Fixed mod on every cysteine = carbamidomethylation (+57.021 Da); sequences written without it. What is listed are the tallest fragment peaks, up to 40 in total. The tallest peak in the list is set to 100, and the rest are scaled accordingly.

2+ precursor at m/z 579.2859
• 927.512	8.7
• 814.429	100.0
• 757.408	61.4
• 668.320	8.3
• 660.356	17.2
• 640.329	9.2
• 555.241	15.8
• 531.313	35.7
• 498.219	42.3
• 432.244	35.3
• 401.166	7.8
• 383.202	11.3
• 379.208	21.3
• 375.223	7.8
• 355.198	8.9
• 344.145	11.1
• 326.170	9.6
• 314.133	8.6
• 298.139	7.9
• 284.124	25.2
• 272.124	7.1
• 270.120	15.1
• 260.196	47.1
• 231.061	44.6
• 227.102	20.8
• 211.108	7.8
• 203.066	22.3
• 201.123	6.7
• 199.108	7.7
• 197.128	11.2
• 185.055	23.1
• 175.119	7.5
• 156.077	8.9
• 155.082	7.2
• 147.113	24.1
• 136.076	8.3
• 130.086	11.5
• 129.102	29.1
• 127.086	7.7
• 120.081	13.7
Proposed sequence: DDLGPEVGDIK - almost certain, 99%
Calculated mass: 1156.5612 Da; Error: -3.4 ppm; Matched intensity: 78%; Protein: ATP-dependent RNA helicase DHX15 (DHX15, O43143); Position in protein: 374-384; Species: Homo sapiens; Observed mass: 1156.557 Da
Labelled peaks: 127.086 = GP-CO internal, 129.102 = y1-H2O, 130.086 = y1-NH3, 147.113 = y1, 155.082 = GP internal, 199.108 = PE-CO internal, 203.066 = a2, 227.102 = PE internal, 231.061 = b2, 260.196 = y2, 272.124 = VGD internal, 284.124 = GPE internal, 326.170 = PEV internal, 344.145 = b3, 375.223 = y3, 379.208 = y7 2+, 401.166 = b4, 432.244 = y4, 498.219 = b5, 531.313 = y5, 660.356 = y6, 757.408 = y7, 814.429 = y8, 927.512 = y9

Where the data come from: The sample derives from Homo sapiens. Fragmentation by HCD.